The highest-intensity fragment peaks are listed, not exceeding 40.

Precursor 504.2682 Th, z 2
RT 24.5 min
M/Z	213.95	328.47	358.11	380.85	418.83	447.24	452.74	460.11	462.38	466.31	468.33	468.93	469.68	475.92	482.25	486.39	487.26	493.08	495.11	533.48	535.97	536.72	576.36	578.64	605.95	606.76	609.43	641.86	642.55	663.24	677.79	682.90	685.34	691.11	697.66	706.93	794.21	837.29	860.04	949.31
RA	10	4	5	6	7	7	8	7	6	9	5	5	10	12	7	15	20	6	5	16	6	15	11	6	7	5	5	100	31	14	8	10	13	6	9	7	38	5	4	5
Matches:
1. NVSFGTGGLR 0.98
Mods: none; Precursor mass error: +2.2 ppm; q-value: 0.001; Organism: Trichococcus patagoniensis; Stretches of unproven order: S3-T6, G8-R10
Explained peaks: 794.21: y8 | 447.24: y9++ +V | 213.95: b2 +NV | 605.95: b6 | 663.24: b7 +G | 487.26: b5-H2O | 495.11: prec-H2O++

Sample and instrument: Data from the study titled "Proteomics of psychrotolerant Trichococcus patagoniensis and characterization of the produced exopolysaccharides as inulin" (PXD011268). Origin (species): Trichococcus patagoniensis. Recorded for this sample: strain: DSM 18806T; material: cells; treatment: growth at 30 °C; extract: French press lysate, in-gel tryptic digest; fraction: gel slice a. The peptides come from proteins digested with trypsin. Mass spectrometer LTQ Orbitrap, fragmentation CID. Fragment m/z values are accurate only to about 0.5.